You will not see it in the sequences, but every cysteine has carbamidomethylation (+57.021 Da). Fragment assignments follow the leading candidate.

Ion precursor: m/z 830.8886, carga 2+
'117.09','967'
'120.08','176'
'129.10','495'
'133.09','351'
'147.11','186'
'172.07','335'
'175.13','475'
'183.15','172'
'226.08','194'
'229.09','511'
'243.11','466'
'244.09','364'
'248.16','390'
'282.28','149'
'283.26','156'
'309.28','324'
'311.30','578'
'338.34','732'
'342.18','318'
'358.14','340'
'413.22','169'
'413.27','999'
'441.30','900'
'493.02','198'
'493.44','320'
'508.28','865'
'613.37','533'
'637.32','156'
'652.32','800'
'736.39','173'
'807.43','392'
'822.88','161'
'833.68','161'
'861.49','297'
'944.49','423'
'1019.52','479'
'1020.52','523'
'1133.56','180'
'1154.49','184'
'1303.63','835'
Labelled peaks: y4 508.28 | y11 1303.63 | y11 2+ 652.32 | b3 229.09 | y1-H2O 129.10 | y8 944.49 | y7 807.43 | y2 248.16 | internal GGE 244.09 | b4 358.14 | b2 172.07 | internal GGE-H2O 226.08 | y1 147.11 | imm F 120.08 | y6 736.39 | y5 637.32
Sequence: NGGEPDFHAVEPYTK (very strong)
Mods: none
Formula: C74H105N19O25
Calculated mass: 1659.7529 Da
Matched intensity: 40%
Bonds covered: 10 of 14
Protein match: Signal transducer and activator of transcription 1-alpha/beta (STAT1, P42224)
Position in protein: 622-636
Protein's organism: Homo sapiens
Neutral mass: 1659.763 Da

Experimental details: Sample organism: Homo sapiens. Fragmented by HCD.